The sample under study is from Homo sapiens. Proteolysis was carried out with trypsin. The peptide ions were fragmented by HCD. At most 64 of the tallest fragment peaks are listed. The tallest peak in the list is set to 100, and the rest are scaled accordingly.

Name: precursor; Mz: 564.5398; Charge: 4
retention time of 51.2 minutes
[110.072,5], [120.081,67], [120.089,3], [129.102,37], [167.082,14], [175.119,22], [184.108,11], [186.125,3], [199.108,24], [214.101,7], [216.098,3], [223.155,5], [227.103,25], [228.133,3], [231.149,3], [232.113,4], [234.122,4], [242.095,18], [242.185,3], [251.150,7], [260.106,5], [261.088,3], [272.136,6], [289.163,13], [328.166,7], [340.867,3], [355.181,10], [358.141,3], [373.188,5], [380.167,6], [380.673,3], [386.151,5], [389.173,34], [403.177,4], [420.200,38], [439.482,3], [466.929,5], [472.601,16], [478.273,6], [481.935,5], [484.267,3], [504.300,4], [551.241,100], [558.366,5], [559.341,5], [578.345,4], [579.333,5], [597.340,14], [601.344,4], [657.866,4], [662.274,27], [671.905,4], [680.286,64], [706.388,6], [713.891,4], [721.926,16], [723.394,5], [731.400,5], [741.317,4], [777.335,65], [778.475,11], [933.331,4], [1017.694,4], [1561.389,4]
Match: QMIKINFKLTNFPEMMNR [secure, 99%]
Modifications: none | Calculated monoisotopic mass: 2254.1425 Da | Cleavages seen: 9 of 17 | Source protein: COP9 signalosome complex subunit 2 (COPS2, P61201) | Species: Homo sapiens | Precursor neutral mass: 2254.130 Da | Residues the ladder does not order: Q1-M2, I5-F12
Fragment annotation: 551.241 = y4, 120.081 = immonium F, 777.335 = y6, 680.286 = y5, 420.200 = y3, 389.173 = y6^2+, 662.274 = y5-H2O, 227.103 = int(PE), 199.108 = int(PE-CO), 175.119 = y1, 242.095 = b2-H2O, 597.340 = b5-NH3, 289.163 = y2, 355.181 = b3-H2O, 251.150 = b4^2+, 272.136 = y2-NH3, 380.167 = y6-H2O^2+, 731.400 = b12-NH3^2+, 260.106 = b2, 373.188 = b3, 403.177 = y3-NH3, 657.866 = b11-NH3^2+, 232.113 = a2, 216.098 = int(TN), 358.141 = int(PEM), 228.133 = int(IN), 261.088 = int(EM), 242.185 = int(IK)